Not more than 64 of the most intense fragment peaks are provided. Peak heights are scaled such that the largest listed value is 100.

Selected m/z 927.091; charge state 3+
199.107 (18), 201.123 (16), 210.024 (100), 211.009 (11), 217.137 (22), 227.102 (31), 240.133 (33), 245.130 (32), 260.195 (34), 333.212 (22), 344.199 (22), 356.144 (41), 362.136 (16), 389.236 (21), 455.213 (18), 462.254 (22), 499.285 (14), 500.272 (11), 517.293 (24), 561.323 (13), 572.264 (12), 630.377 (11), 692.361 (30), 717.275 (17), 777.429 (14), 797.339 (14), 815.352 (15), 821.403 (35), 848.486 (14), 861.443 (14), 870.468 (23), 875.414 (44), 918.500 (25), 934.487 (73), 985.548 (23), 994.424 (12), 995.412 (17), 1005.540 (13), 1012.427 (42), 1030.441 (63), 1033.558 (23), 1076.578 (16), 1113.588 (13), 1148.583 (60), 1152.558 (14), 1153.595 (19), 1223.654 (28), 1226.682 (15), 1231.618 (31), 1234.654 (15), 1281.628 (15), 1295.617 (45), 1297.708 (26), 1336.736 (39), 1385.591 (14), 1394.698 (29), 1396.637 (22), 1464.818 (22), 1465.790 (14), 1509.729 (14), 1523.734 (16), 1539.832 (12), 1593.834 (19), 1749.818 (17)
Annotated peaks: {"y3+": 333.21, "PEE internal": 356.14, "VM(+15.99)D internal": 362.14, "PEEV internal": 455.21, "y4+": 462.25, "y5+": 561.32, "b5+": 572.26, "y6+": 692.36, "PEEVM(+15.99)D internal": 717.28, "b7-H2O+": 797.34, "b7+": 815.35, "y7+": 821.40, "y15++": 875.41, "y8+": 934.49, "b9-H2O+": 1012.43, "b9+": 1030.44, "y9+": 1033.56, "y10+": 1148.58, "y11-CH4SO+": 1231.62, "y11+": 1295.62, "b12+": 1385.59, "y12+": 1394.70, "y13+": 1523.73, "y15+": 1749.82}
Peptide call: EGEKQQDSQPEEVM(+15.99)DVLEMVESVK
How sure: very strong
PTMs: oxidation on M14
Molecular formula: C114H187N29O47S2
Monoisotopic mass: 2778.2576 Da
Intensity explained: 45%
Backbone bonds with an ion: 14 of 23

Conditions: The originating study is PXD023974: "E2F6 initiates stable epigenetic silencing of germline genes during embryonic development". Sample species: Mus musculus. Conditions of this sample: strain: E14TG2a embryonic stem cells; material: nuclear extract; genotype: control (no tagged E2F6); treatment: anti-HA immunoprecipitation. Mass spectrometer: Q Exactive Plus.